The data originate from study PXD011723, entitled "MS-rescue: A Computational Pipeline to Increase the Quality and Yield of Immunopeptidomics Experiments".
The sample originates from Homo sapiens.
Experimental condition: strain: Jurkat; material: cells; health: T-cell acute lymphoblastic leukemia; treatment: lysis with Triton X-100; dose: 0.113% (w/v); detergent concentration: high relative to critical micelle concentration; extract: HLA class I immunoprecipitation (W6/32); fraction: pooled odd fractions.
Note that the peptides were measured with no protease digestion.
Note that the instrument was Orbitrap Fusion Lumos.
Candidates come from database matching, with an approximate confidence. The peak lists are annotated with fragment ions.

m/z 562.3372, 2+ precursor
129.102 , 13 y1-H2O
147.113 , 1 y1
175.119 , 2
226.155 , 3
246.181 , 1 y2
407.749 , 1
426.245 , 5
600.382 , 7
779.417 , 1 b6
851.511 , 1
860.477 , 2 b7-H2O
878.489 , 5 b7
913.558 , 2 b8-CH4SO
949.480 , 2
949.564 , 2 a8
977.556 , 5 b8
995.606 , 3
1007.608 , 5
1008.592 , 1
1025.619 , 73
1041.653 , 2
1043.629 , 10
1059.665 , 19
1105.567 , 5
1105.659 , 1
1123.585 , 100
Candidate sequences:
1. RIYAM[Oxidation]KVVK [0.90]
Mods: oxidation on M5
Elemental formula: C51H90N14O12S
Organism: Homo sapiens